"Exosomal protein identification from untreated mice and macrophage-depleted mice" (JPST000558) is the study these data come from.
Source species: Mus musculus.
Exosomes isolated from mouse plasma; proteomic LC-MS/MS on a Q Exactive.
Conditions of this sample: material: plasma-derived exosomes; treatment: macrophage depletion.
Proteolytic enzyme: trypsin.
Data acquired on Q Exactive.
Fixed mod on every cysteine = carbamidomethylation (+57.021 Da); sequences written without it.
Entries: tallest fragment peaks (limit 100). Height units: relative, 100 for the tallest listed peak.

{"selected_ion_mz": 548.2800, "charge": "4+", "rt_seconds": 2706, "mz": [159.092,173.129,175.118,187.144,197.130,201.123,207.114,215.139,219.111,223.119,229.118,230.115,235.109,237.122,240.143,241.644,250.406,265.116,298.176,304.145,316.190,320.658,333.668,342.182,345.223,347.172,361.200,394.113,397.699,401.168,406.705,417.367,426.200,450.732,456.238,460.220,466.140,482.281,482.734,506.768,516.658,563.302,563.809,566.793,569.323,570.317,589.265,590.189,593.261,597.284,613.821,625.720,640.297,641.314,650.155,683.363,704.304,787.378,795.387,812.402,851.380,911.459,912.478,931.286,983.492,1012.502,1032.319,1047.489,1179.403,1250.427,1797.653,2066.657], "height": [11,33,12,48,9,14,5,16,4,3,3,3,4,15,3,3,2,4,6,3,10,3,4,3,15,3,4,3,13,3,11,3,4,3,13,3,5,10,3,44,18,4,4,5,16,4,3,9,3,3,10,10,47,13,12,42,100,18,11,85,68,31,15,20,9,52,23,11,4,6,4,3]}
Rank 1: M[Oxidation]RPSTDFLTITVENSHGLR
Confidence: firm
Lower-ranked matches: none close
Chemical formula: C93H152N28O31S
Precursor mass error: +0.5 ppm
Neutral mass: 2189.091 Da
Order not shown by the fragments: M1-R2, P3-T5, G17-L18
Labelled peaks: 173.129 [internal-TV-CO] | 175.118 [y1+] | 187.144 [internal-LT-CO] | 197.130 [internal-LT-H2O] | 201.123 [internal-TV] | 215.139 [internal-LT] | 229.118 [internal-VE] | 240.143 [b2-CH4SO+] | 241.644 [y4++] | 304.145 [b2+] | 333.668 [y6-NH3++] | 342.182 [y6++] | 345.223 [y3+] | 397.699 [y7-H2O++] | 401.168 [internal-PSTD] | 406.705 [y7++] | 456.238 [y8++] | 482.281 [y4+] | 482.734 [b8++] | 506.768 [y9++] | 563.302 [y10++] | 569.323 [y5+] | 589.265 [b5+] | 613.821 [y11++] | 683.363 [y6+] | 704.304 [b6+] | 795.387 [y7-NH3+] | 812.402 [y7+] | 851.380 [b7+] | 911.459 [y8+] | 1012.502 [y9+] | 1047.489 [b9-H2O+]